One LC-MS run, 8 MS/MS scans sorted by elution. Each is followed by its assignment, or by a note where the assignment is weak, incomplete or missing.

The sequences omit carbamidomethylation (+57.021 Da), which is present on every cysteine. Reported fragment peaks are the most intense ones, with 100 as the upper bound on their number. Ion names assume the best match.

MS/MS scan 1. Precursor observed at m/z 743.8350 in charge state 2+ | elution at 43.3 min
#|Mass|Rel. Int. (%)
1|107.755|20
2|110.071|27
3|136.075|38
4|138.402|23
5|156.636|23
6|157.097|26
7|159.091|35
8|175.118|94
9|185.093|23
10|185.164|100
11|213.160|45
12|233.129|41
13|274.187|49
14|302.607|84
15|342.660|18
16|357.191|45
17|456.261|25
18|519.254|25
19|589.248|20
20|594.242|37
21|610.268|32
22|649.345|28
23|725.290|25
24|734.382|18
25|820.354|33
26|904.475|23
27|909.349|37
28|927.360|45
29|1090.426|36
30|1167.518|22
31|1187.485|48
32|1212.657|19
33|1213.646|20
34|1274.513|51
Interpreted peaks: 175.12 -> y1+ +R; 610.27 -> y5+; 725.29 -> y6+ +D; 927.36 -> y7+ +W(+15.99); 1090.43 -> y8+ +Y; 1187.49 -> y9+ +P; 594.24 -> y9++; 1274.51 -> y10+ +S; 213.16 -> b2+ +LV; 909.35 -> y7-H2O+; 185.16 -> a2+; 157.10 -> internal SP-CO; 185.09 -> internal SP; 136.08 -> imm Y; 159.09 -> imm W
Possible identities:
- LVSPYW(+15.99)DCTSSR [0.90]

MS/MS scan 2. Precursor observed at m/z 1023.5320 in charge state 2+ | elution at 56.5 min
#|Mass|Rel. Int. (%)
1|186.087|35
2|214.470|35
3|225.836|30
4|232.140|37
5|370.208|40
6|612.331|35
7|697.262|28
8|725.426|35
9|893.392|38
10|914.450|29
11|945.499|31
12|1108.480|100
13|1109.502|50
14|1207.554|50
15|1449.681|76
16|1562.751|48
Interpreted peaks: 232.14 -> y2+ +GR; 893.39 -> y8+; 1108.48 -> y10+ +SQ; 1207.55 -> y11+ +V; 1449.68 -> y13+ +EI; 1562.75 -> y14+ +L; 370.21 -> b4+; 725.43 -> b7+ +LLE; 186.09 -> internal GQ
Possible identities:
- IAGQLLEIVSQSKDESDGR with an M+1 precursor [0.90]

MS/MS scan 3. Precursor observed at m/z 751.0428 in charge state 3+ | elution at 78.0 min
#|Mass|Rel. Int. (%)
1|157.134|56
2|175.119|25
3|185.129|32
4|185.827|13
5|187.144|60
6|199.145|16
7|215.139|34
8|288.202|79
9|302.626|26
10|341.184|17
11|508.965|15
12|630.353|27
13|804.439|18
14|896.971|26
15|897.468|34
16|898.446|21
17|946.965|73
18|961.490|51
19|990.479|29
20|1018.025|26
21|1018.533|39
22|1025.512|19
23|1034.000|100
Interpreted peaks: 175.12 -> y1+ +R; 288.20 -> y2+ +L; 630.35 -> y5+ +VQD; 898.45 -> y16++; 946.97 -> y17++ +P; 990.48 -> y18++ +S; 1034.00 -> y19++ +S; 185.13 -> b2+ +AL; 341.18 -> b4-H2O+; 157.13 -> a2+; 187.14 -> internal TL-CO; 215.14 -> internal TL
Possible identities:
- ALSSPSQELSAEGQTLVQDLR with a sodium ion in place of a proton (+21.982 Da); the site is not settled [0.40]
- anything else [0.60]

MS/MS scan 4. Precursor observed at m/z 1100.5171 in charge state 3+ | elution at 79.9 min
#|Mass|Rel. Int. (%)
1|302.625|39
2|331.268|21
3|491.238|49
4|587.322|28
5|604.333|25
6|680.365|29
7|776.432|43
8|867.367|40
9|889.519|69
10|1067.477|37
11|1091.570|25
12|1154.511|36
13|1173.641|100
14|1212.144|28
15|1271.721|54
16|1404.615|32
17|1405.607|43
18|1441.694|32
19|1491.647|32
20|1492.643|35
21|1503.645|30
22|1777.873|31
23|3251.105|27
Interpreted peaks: 491.24 -> y4+; 867.37 -> y7+ +NFD; 1067.48 -> y9+ +SL; 1154.51 -> y10+ +S; 1404.62 -> y12+ +SY; 1491.65 -> y13+ +S; 776.43 -> b7+; 889.52 -> b8+ +I; 680.37 -> b12++; 1405.61 -> y12+ isotope; 1492.64 -> y13+ isotope
Possible identities:
- IGINLHQIPVNCPFMASSYSSLNFDGQMR with an M+3 precursor [0.55]
- IGINLHQIPVN(+0.98)CPFMASSYSSLNFDGQMR with an M+2 precursor [0.35]
Deamidation and a 13C precursor both add about 1 Da.

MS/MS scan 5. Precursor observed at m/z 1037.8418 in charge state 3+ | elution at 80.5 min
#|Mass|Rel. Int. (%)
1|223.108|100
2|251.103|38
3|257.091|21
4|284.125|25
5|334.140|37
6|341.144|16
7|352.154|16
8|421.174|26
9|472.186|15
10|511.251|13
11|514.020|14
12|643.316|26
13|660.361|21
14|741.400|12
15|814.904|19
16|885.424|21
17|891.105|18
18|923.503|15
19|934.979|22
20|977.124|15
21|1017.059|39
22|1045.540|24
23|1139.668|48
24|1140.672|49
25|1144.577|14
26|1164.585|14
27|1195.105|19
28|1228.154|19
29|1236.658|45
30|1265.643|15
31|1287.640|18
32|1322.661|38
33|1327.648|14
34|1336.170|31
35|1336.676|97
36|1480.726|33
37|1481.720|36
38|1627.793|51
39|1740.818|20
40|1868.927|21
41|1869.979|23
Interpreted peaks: 660.36 -> y5+; 1164.59 -> y10+; 1265.64 -> y11+ +T; 1322.66 -> y12+ +G; 1480.73 -> y14+ +GT; 1627.79 -> y15+ +F; 1868.93 -> y18+ +GAI; 934.98 -> y18++; 1287.64 -> y25++; 1336.17 -> y26++ +P; 251.10 -> b2+ +SY; 352.15 -> b3+ +T; 1327.65 -> y26-NH3++; 334.14 -> b3-H2O+; 421.17 -> b4-H2O+; 223.11 -> a2+; 284.13 -> internal PGE; 1336.68 -> y26++ isotope; 1481.72 -> y14+ isotope
Possible identities:
- SYTSPGETGTFLGAIFGTGTNGAYVEKLDR with an M+2 precursor [0.90]

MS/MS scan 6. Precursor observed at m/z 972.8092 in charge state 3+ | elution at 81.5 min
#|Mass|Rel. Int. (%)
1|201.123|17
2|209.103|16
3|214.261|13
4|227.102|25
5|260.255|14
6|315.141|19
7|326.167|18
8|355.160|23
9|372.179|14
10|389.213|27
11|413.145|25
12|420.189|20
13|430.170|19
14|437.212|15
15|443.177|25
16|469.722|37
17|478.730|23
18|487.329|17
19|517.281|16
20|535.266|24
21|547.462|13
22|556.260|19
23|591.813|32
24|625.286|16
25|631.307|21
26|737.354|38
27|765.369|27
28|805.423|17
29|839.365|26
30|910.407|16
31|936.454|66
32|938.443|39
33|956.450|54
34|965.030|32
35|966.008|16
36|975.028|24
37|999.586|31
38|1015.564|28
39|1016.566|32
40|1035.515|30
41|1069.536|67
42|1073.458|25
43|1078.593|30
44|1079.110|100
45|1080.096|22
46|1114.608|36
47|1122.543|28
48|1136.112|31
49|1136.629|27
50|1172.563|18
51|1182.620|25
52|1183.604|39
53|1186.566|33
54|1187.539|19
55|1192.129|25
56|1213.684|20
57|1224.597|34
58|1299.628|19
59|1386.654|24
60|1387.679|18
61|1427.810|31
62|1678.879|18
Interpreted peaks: 389.21 -> y3+ +NQK; 517.28 -> y4+ +Q; 737.35 -> y6+ +GY; 936.45 -> y8+ +AQ; 1035.52 -> y9+ +V; 1122.54 -> y10+ +S; 1386.65 -> y12+ +YT; 209.10 -> b2+ +HA; 625.29 -> b6+; 956.45 -> b9+ +MTV; 478.73 -> b9++; 1069.54 -> b10+ +L; 535.27 -> b10++; 1182.62 -> b11+ +L; 591.81 -> b11++; 839.37 -> b8-H2O+; 420.19 -> b8-H2O++; 938.44 -> b9-H2O+; 469.72 -> b9-H2O++
Possible identities:
- HASTVEMTVLLSQMYTSVAQGYQNQK with an M+2 precursor [0.85]
- anything else [0.15]

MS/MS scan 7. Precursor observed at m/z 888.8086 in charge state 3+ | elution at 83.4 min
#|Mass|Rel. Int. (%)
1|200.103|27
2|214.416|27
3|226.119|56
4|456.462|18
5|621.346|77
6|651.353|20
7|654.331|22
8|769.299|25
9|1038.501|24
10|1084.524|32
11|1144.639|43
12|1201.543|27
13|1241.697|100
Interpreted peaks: 1144.64 -> y10+; 1241.70 -> y11+ +P; 621.35 -> y11++; 200.10 -> b2+ +AQ; 654.33 -> b6+; 1084.52 -> b10+; 226.12 -> internal PQ
Possible identities:
- AQM(+15.99)PPLPEGFPQLPPEILQAQFAK with an M+1 precursor [0.55]
- anything else [0.45]

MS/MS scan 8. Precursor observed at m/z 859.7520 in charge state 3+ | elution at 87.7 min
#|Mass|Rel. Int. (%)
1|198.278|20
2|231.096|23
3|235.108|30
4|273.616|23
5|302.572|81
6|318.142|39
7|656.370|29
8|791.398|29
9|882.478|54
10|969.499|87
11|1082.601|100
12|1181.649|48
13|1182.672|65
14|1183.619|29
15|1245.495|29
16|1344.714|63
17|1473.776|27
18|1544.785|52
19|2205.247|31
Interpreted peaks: 882.48 -> y7+; 969.50 -> y8+ +S; 1082.60 -> y9+ +I; 1181.65 -> y10+ +V; 1344.71 -> y11+ +Y; 1473.78 -> y12+ +E; 1544.79 -> y13+ +A; 235.11 -> b2+ +FS; 318.14 -> b3-H2O+; 231.10 -> internal TE
Possible identities:
- FSTESSASSFAEYVISDFLFGKR with an M+2 precursor [0.90]

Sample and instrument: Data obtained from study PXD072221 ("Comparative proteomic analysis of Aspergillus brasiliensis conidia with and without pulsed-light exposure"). The sample comes from Aspergillus brasiliensis CBS 101740. Recorded for this sample: strain: CBS 101740; material: conidia; treatment: untreated control; dose: 0 J/cm2. The digestion used trypsin. Which instrument? Q Exactive HF.